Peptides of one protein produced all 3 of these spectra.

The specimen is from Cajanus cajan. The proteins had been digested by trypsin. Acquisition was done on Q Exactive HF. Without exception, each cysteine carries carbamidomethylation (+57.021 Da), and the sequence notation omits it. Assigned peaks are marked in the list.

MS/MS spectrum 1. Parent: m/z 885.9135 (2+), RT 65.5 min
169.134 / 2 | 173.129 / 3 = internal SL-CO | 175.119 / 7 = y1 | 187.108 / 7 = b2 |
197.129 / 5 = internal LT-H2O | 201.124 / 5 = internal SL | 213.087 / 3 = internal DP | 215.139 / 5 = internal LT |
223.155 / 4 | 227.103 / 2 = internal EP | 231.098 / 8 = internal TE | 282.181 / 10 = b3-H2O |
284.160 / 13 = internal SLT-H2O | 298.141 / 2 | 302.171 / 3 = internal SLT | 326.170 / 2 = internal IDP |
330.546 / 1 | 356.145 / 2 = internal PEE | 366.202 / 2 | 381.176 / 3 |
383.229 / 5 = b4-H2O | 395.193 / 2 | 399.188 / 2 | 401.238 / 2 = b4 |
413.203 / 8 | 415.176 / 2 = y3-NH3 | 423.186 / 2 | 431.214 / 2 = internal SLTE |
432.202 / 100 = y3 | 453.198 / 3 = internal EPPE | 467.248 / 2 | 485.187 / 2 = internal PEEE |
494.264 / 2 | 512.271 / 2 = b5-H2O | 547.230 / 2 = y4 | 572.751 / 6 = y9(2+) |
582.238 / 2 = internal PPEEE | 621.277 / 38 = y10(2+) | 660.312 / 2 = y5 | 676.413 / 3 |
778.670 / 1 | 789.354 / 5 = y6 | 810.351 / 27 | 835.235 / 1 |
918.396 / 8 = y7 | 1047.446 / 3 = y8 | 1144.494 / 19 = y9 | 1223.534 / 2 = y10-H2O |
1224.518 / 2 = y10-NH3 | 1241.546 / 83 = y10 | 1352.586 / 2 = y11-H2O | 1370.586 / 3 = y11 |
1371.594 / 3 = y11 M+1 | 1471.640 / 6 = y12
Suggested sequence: VSLTEPPEEEIDPCR (99%)

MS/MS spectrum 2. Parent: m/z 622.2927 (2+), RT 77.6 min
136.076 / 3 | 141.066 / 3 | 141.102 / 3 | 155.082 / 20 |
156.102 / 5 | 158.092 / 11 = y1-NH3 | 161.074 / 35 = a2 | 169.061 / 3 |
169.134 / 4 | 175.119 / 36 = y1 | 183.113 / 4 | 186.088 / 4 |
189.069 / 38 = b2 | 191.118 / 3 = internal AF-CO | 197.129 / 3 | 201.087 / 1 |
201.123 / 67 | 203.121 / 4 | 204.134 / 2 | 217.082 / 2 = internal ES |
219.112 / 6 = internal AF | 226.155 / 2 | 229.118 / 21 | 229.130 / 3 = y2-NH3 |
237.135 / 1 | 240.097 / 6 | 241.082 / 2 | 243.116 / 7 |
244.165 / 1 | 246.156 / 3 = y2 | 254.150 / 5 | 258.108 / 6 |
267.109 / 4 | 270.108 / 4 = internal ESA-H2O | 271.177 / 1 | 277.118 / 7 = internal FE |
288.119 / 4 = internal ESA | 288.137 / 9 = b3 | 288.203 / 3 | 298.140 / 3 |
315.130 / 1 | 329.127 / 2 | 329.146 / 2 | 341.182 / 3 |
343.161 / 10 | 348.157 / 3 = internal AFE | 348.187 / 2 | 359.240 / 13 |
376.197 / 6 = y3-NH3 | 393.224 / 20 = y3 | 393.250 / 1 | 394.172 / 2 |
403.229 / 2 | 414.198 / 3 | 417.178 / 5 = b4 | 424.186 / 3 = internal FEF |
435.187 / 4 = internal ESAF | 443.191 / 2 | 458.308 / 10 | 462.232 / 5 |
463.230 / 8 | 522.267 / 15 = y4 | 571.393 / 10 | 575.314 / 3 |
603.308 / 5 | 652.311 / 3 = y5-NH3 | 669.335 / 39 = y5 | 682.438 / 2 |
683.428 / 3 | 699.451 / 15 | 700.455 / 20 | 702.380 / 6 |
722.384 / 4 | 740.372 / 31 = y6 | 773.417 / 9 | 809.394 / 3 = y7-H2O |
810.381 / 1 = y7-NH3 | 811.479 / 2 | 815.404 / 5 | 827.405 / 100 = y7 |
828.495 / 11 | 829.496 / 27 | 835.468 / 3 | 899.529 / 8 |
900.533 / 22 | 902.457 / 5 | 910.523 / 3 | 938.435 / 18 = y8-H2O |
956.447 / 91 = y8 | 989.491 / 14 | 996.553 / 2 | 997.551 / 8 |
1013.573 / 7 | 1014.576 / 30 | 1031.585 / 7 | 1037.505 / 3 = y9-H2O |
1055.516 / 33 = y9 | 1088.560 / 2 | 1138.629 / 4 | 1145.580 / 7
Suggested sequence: GMVESAFEFAR (99%)
Another precursor seems to contribute: DINAEQLVALR/2 at m/z 621.35, with 229.118 (b2), 288.203 (y2), 343.161 (b3), 359.240 (y3), 414.198 (b4), 458.308 (y4), 571.393 (y5), 699.451 (y6), 828.495 (y7), 899.529 (y8), 1013.573 (y9)

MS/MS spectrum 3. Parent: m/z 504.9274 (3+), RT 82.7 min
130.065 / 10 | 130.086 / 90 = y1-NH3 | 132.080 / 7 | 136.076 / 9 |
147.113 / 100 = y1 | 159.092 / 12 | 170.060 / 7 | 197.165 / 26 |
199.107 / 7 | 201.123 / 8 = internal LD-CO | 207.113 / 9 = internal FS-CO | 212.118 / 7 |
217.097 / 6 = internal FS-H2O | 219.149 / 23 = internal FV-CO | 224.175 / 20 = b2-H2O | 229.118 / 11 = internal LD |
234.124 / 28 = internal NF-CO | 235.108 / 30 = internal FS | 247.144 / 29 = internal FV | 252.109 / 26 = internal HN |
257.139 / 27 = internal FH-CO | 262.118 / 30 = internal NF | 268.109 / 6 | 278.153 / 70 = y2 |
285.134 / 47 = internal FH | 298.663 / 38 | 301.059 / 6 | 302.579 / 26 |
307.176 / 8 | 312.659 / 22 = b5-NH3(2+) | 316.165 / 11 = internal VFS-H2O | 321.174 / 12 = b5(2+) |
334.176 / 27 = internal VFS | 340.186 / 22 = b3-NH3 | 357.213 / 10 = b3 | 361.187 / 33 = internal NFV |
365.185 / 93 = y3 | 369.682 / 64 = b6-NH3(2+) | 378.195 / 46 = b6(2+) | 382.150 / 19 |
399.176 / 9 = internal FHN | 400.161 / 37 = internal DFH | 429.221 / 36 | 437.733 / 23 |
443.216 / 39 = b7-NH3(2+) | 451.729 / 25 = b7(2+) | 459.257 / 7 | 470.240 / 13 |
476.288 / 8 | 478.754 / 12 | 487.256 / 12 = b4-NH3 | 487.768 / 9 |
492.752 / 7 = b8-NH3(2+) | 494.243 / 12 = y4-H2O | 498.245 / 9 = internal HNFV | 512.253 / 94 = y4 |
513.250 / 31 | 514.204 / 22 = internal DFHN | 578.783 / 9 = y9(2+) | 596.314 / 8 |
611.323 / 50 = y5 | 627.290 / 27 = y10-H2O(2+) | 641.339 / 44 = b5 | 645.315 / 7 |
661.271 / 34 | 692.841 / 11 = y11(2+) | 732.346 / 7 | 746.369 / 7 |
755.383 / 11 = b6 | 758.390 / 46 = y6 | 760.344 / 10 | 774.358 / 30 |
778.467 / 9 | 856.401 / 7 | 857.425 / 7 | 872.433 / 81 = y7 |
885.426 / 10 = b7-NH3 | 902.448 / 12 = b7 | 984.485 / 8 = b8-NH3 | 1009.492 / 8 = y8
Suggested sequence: KLDFHNFVFSMK (99%)

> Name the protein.
4-hydroxy-3-methylbut-2-en-1-yl diphosphate synthase (ferredoxin), chloroplastic (KK1_038311, A0A151RCK5).

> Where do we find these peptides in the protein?
GMVESAFEFAR (256-266), KLDFHNFVFSMK (270-281), VSLTEPPEEEIDPCR (343-357).

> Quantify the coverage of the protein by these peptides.
Covered residues: 38/740 (5%).